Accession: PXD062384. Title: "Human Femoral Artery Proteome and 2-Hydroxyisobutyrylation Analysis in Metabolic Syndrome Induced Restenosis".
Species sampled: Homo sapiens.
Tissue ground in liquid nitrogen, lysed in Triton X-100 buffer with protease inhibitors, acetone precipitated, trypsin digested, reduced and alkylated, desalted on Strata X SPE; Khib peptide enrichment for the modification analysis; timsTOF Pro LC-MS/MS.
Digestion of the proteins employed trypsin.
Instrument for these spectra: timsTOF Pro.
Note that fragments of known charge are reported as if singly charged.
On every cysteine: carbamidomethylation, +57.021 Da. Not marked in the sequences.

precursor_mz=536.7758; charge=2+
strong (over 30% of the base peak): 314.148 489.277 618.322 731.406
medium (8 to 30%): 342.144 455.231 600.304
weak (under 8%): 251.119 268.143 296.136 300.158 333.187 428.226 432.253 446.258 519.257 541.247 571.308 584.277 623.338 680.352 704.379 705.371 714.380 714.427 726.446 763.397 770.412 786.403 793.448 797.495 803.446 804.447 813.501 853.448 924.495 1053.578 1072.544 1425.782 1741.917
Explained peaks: y3 +TGR 333.187; y4 +V 432.253; y5 +G 489.277; y6 +E 618.322; y7 +I 731.406; b2 +[Delta:H(2)C(2)]-EW 342.144; b3 +I 455.231; b4 +E 584.277; y6-H2O 600.304; y7-NH3 714.380; a2 314.148; p 1072.544; int IEG 300.158
Top hit: [Delta:H(2)C(2)]-EWIEGVTGR (90%)
PTMs: an acetaldehyde adduct on the N-terminus
Mass error: +2.0 ppm
Matched intensity: 80%
Backbone bonds with an ion: 5 of 8
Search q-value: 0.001
Protein match: Calponin-1 (CNN1, P51911)
Residues: 36-44
Protein's organism: Homo sapiens
Precursor neutral mass: 1071.537 Da